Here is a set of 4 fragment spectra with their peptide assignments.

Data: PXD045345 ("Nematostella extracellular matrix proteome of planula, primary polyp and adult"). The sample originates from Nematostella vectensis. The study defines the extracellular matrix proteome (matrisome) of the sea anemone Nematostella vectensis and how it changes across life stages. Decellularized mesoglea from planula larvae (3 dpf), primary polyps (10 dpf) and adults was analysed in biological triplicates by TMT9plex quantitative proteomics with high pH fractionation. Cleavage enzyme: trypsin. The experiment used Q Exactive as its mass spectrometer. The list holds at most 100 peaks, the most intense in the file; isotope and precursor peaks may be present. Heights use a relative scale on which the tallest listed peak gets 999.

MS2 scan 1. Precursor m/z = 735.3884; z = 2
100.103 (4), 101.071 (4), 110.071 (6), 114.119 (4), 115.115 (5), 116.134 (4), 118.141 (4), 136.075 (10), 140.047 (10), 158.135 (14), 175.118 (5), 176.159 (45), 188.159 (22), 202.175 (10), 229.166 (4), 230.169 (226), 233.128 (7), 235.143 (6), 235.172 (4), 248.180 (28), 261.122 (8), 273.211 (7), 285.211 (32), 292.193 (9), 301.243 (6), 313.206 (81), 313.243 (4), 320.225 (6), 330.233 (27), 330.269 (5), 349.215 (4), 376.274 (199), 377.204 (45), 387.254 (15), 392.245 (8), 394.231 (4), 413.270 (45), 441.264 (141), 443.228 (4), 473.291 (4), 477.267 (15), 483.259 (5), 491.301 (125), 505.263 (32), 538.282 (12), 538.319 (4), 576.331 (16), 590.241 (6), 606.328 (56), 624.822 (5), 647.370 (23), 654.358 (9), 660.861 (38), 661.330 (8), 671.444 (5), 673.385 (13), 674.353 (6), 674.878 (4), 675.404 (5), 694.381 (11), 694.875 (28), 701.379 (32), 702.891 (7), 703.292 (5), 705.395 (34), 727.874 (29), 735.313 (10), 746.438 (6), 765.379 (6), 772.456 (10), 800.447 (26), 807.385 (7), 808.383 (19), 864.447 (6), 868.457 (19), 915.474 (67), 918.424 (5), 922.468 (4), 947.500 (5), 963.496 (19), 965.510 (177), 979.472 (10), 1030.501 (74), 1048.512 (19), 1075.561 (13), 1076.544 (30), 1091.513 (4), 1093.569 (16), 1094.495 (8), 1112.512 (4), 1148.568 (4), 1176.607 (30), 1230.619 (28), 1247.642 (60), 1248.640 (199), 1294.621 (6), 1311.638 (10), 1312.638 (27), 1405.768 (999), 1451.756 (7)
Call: (tmt)-M(ox)QPYVDDK(tmt) (secure)
Modifications: a TMT 6/10/11-plex tag on the N-terminus, oxidation on M1 and a TMT 6/10/11-plex tag on K8
Molecular formula: C59[13C]8H106N12[15N]2O20S
Calculated mass: 1468.7638 Da
Matched intensity: 40%
Backbone bonds with an ion: 7 of 7
Interpreted peaks:
  101.071 imm. Q
  136.075 imm. Y
  230.169 intact tag
  376.274 y1
  377.204 b1
  441.264 b2-CH4SO
  473.291 y2-H2O
  477.267 a2
  483.259 y6++
  491.301 y2
  505.263 b2
  538.282 y7-H2O++
  538.319 b3-CH4SO
  590.241 int(PYVDD)
  606.328 y3
  701.379 b4-CH4SO
  705.395 y4
  765.379 b4
  800.447 b5-CH4SO
  864.447 b5
  868.457 y5
  915.474 b6-CH4SO
  947.500 y6-H2O
  965.510 y6
  979.472 b6
  1030.501 b7-CH4SO
  1075.561 y7-H2O
  1076.544 y7-NH3
  1093.569 y7
  1094.495 b7

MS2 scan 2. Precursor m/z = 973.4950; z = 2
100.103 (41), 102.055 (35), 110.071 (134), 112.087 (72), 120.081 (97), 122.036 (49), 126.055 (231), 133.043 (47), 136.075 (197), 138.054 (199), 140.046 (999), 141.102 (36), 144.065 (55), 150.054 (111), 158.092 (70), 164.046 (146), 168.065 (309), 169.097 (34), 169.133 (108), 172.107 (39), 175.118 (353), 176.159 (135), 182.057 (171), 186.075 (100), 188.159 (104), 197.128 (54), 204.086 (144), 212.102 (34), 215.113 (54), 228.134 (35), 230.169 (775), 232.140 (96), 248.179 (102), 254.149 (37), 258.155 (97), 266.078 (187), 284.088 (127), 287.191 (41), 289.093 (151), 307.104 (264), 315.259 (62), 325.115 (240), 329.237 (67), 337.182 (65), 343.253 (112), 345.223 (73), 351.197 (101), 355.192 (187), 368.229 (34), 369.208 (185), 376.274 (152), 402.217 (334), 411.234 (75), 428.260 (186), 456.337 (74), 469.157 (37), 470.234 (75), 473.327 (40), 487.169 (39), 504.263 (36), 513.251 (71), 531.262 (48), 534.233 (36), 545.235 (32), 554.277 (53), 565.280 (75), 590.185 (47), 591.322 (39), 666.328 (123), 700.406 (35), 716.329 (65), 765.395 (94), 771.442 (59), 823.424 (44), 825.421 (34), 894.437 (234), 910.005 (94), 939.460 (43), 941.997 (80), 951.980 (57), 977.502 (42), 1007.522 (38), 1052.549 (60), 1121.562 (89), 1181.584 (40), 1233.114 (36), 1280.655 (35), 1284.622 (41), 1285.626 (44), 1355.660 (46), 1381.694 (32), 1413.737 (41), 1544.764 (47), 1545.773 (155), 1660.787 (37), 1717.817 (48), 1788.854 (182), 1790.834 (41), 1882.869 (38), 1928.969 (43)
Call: (tmt)-GDYTVEINYAYPVGR (secure)
Modifications: a TMT 6/10/11-plex tag on the N-terminus
Molecular formula: C86[13C]4H133N20[15N]O27
Calculated mass: 1944.9784 Da
Matched intensity: 33%
Backbone bonds with an ion: 13 of 14
Interpreted peaks:
  102.055 imm. E
  112.087 imm. R-NH3
  136.075 imm. Y
  158.092 y1-NH3
  175.118 y1
  215.113 y2-NH3
  230.169 intact tag
  232.140 y2
  254.149 int(PVG)
  287.191 b1
  402.217 b2
  411.234 y4-NH3
  428.260 y4
  470.234 y8++
  565.280 b3
  591.322 y5
  666.328 b4
  765.395 b5
  825.421 y7
  894.437 b6
  939.460 y8
  1007.522 b7
  1052.549 y9
  1121.562 b8
  1181.584 y10
  1280.655 y11
  1284.622 b9
  1285.626 b9 M+1
  1355.660 b10
  1381.694 y12
  1544.764 y13

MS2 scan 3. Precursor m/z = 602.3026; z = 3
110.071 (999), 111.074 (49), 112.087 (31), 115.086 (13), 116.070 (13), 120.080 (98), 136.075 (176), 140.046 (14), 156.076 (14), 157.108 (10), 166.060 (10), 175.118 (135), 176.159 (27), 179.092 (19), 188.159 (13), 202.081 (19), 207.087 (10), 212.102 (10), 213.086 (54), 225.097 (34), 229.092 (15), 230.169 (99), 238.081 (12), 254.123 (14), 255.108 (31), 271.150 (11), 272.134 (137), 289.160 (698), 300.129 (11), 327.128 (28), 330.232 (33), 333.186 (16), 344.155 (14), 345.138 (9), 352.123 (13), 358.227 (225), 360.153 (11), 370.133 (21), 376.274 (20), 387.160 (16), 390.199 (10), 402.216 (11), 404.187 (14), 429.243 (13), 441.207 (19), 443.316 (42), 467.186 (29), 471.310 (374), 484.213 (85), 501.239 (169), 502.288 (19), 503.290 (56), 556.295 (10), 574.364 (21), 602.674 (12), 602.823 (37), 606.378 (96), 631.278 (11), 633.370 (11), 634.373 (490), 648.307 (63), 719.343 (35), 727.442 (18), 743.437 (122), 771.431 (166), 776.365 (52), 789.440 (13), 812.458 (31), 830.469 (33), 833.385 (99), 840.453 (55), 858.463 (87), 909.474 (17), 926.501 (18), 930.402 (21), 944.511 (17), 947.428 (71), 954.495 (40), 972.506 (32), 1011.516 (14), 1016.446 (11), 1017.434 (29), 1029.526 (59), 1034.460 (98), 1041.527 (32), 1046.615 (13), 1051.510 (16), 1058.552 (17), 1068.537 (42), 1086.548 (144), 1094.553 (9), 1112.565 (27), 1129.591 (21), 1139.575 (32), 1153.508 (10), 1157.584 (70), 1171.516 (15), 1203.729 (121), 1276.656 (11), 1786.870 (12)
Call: (tmt)-QLYHSNGGAFPDNR (secure)
Modifications: a TMT 6/10/11-plex tag on the N-terminus
Molecular formula: C76[13C]4H118N23[15N]O24
Calculated mass: 1803.8855 Da
Matched intensity: 87%
Backbone bonds with an ion: 13 of 13
Interpreted peaks:
  110.071 imm. H
  111.074 imm. H M+1
  112.087 imm. R-NH3
  120.080 imm. F
  136.075 imm. Y
  157.108 y1-H2O
  175.118 y1
  202.081 int(SN)
  207.087 int(HS-H2O)
  213.086 int(PD)
  225.097 int(HS)
  229.092 int(NGG)
  230.169 intact tag
  271.150 y2-H2O
  272.134 y2-NH3
  289.160 y2
  300.129 int(NGGA)
  327.128 int(PDN)
  330.232 a1
  358.227 b1
  360.153 int(FPD)
  387.160 y3-NH3
  404.187 y3
  443.316 a2
  471.310 b2
  484.213 y4-NH3
  501.239 y4
  606.378 a3
  631.278 y5-NH3
  634.373 b3
  648.307 y5
  719.343 y6
  743.437 a4
  771.431 b4
  776.365 y7
  830.469 a5
  833.385 y8
  840.453 b5-H2O
  858.463 b5
  930.402 y9-NH3
  944.511 a6
  947.428 y9
  954.495 b6-H2O
  972.506 b6
  1011.516 b7-H2O
  1016.446 y10-H2O
  1017.434 y10-NH3
  1029.526 b7
  1034.460 y10
  1058.552 a8
  1068.537 b8-H2O
  1086.548 b8
  1129.591 a9
  1139.575 b9-H2O
  1153.508 y11-H2O
  1157.584 b9
  1171.516 y11

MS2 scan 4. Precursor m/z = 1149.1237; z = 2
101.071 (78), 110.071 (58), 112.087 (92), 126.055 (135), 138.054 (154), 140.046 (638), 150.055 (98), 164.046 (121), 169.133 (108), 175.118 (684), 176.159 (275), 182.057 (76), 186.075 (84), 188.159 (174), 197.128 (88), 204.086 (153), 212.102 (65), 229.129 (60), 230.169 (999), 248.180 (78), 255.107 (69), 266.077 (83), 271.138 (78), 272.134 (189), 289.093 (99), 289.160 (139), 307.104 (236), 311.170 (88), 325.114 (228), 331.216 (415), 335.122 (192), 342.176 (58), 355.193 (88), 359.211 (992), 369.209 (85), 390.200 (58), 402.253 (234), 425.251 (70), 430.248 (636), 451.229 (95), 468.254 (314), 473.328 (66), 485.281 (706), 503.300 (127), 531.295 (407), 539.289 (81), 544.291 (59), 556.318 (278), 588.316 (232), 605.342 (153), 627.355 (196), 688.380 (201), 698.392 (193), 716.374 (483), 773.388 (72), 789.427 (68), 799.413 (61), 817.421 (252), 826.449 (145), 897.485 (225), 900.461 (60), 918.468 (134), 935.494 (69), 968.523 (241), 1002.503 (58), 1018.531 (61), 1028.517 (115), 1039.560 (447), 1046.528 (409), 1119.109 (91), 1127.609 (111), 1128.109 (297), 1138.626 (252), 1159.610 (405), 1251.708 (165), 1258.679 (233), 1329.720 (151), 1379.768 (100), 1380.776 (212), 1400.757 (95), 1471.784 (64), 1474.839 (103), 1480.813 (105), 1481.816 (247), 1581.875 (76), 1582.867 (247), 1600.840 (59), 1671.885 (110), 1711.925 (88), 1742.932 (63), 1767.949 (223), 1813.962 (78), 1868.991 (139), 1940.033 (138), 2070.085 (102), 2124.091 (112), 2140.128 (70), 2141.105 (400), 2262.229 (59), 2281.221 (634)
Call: (tmt)-EATGQTTQLVAAAQAAAPVNR (secure)
Modifications: a TMT 6/10/11-plex tag on the N-terminus
Molecular formula: C94[13C]4H166N29[15N]O33
Calculated mass: 2296.2338 Da
Matched intensity: 61%
Backbone bonds with an ion: 19 of 20
Interpreted peaks:
  101.071 imm. Q
  112.087 imm. R-NH3
  169.133 int(PV-CO)
  175.118 y1
  197.128 int(PV)
  230.169 intact tag
  271.138 int(AAQ)
  272.134 y2-NH3
  289.160 y2
  311.170 int(PVN)
  331.216 a1
  342.176 int(AAAQ)
  359.211 b1
  402.253 a2
  430.248 b2
  468.254 y4-NH3
  485.281 y4
  503.300 a3
  531.295 b3
  539.289 y5-NH3
  556.318 y5
  588.316 b4
  627.355 y6
  688.380 a5
  698.392 y7
  716.374 b5
  789.427 a6
  799.413 b6-H2O
  817.421 b6
  826.449 y8
  897.485 y9
  900.461 b7-H2O
  918.468 b7
  968.523 y10
  1018.531 a8
  1028.517 b8-H2O
  1039.560 y11
  1046.528 b8
  1138.626 y12
  1159.610 b9
  1251.708 y13
  1258.679 b10
  1329.720 b11
  1379.768 y14
  1400.757 b12
  1471.784 b13
  1480.813 y15
  1581.875 y16